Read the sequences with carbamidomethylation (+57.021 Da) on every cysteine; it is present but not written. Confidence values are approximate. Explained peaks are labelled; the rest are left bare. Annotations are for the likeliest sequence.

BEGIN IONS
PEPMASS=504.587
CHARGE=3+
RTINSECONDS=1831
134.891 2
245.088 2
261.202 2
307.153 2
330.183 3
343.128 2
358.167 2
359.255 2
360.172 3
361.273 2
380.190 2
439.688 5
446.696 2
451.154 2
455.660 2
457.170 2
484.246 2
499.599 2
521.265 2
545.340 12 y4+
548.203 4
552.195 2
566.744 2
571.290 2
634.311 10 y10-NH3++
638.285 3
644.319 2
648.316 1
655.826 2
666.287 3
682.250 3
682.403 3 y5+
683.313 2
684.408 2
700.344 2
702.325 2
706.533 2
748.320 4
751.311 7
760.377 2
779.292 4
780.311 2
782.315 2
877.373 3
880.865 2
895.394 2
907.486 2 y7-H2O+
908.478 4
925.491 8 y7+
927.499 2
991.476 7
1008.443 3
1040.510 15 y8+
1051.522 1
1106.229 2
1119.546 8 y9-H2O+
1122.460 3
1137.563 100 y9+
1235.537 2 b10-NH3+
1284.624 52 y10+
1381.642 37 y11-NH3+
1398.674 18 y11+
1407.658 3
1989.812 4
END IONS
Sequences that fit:
  LNFPDENHWVLK | 99%
PTMs: none; Chemical formula: C71H102N18O19; Monoisotopic mass: 1510.7569 Da; Explained intensity: 67%; Bonds covered: 7 of 11; From protein: Dipeptidyl-peptidase V (PDIGIT_LOCUS14512, A0A9W4XWS1); Protein positions: 682-693; Protein's organism: Periconia digitata; Termini: one end was not made by the enzyme

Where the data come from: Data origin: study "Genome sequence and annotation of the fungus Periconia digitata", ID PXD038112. The sample was obtained from Periconia digitata. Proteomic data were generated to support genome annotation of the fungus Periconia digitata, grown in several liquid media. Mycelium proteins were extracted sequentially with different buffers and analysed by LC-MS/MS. Sample details: strain: Y3 (CNCM I-4278); material: mycelium. Protein cleavage by trypsin. Mass spectrometer used: timsTOF Pro.